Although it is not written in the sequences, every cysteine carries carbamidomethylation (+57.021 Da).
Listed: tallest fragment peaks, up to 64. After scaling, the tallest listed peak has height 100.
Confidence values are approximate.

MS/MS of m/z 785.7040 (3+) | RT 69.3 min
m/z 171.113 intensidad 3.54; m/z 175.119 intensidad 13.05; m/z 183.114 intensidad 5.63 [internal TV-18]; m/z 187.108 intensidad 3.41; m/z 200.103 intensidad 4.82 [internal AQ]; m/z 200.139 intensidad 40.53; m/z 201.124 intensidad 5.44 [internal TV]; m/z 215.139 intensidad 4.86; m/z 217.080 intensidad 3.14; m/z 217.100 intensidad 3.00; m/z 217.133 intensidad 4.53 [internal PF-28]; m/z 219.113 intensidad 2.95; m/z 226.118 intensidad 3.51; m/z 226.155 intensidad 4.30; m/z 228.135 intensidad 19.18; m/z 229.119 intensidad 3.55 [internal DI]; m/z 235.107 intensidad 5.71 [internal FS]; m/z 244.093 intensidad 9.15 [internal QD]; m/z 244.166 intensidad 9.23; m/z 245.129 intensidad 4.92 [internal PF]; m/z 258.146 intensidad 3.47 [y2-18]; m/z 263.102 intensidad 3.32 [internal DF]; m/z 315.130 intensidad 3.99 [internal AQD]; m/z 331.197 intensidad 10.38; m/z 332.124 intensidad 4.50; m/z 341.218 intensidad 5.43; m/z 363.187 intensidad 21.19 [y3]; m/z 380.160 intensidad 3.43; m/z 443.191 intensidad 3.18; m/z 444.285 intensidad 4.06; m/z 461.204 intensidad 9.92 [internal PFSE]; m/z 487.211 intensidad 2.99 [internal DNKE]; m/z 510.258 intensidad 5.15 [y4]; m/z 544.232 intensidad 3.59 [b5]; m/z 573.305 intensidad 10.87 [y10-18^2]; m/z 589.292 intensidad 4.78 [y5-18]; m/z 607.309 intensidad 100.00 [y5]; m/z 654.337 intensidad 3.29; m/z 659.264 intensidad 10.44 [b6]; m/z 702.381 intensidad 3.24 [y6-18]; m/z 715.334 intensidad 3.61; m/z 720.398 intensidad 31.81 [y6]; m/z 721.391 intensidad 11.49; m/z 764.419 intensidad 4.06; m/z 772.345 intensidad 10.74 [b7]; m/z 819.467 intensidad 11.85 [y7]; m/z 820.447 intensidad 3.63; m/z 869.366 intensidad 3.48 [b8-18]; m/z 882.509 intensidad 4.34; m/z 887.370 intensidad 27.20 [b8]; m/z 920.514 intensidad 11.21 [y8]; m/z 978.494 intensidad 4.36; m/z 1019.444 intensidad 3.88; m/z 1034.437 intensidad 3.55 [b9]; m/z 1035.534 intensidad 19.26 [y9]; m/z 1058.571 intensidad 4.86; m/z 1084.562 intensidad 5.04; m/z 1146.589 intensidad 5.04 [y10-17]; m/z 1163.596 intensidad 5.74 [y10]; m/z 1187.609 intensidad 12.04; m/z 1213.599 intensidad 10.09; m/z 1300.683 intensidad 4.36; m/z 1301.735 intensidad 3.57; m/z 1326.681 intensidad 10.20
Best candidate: GDNKEDIDFSAQDTVLPFSEK
Chance of being right: 0.99
Alternative assignments: none found
Elemental formula: C102H155N25O39; Intensity explained: 61%; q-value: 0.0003; Species: Dreissena polymorpha; Precursor neutral mass: 2354.090 Da; Order not fixed by the main ion series: G1-E5, S10-A11, S19-K21

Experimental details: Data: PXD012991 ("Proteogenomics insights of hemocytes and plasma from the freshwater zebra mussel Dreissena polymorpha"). The sample was sourced from Dreissena polymorpha. The digestion used trypsin. The instrument was Q Exactive.